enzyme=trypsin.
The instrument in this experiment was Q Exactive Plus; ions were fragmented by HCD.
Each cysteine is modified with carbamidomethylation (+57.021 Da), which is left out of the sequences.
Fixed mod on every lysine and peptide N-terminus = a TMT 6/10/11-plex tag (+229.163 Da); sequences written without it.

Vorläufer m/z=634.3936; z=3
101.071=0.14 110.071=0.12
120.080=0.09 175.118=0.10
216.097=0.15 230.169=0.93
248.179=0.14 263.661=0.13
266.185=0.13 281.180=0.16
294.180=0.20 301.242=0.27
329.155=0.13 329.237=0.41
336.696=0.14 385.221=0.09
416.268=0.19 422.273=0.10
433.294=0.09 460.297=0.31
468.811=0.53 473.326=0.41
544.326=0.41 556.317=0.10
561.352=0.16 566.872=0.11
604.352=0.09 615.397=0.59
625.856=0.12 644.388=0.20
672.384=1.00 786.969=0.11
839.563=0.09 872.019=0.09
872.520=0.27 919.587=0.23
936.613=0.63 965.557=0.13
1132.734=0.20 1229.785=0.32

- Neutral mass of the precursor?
  1900.159 Da, where the mass equals 3 times (m/z − 1.00728).

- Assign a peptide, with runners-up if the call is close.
    VSQQPPVPPLRPK (99%)

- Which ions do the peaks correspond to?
  101.071 = imm. Q, 216.097 = int(SQ), 230.169 = whole tag, 294.180 = int(PPV), 301.242 = a1, 329.237 = b1, 416.268 = b2, 460.297 = y6-NH3++, 468.811 = y6++, 473.326 = y2, 544.326 = b3, 566.872 = y8++, 615.397 = y9++, 644.388 = a4, 672.384 = b4, 786.969 = y12++, 839.563 = y5, 919.587 = y6-NH3, 936.613 = y6, 965.557 = b7, 1132.734 = y8, 1229.785 = y9

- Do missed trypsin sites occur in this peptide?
  No, none.